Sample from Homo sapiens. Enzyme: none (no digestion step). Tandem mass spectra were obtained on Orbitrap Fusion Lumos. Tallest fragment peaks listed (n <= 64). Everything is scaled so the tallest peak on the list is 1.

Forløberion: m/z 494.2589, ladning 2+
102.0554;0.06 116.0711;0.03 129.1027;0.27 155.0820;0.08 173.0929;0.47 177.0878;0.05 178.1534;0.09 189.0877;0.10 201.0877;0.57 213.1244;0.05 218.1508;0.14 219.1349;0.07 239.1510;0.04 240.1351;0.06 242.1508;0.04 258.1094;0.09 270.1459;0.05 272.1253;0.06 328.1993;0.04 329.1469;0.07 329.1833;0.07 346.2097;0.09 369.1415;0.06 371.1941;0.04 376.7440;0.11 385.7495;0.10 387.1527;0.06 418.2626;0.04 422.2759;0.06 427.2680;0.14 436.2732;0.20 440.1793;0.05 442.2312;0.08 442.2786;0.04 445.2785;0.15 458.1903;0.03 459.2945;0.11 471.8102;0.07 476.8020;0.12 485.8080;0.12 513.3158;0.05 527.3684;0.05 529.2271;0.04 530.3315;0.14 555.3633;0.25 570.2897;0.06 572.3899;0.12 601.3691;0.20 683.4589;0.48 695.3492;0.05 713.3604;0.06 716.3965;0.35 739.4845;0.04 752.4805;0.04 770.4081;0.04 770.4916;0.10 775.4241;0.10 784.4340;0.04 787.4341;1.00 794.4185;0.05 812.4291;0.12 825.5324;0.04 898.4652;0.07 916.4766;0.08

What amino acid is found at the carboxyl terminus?
Lysine, i.e. K.

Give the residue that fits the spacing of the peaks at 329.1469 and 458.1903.
The gap comes to 129.0434. The residue that fits is glutamate (E), residue mass 129.0426.

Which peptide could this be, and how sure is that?
#1 AEQEALQAK (99%)

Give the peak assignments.
immonium E: 102.0554
y_1-H2O: 129.1027
a_2: 173.0929
b_2: 201.0877
y_2: 218.1508
y_3-H2O: 328.1993
b_3: 329.1469
y_3-NH3: 329.1833
y_3: 346.2097
EQE-H2O internal: 369.1415
EQE internal: 387.1527
b_4-H2O: 440.1793
QEAL internal: 442.2312
b_4: 458.1903
y_4: 459.2945
b_5: 529.2271
y_5: 530.3315
y_7-NH3: 770.4081
y_7: 787.4341
y_8-H2O: 898.4652
y_8: 916.4766

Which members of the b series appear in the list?
b2, b3, b4 and b5.

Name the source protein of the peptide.
Potassium voltage-gated channel subfamily E member 2 (KCNE2, Q9Y6J6), residues 32 to 40.

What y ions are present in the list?
y2, y3, y4, y5, y7 and y8.

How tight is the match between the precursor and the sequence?
The error is 0.0 ppm, given a calculated m/z of 494.2589.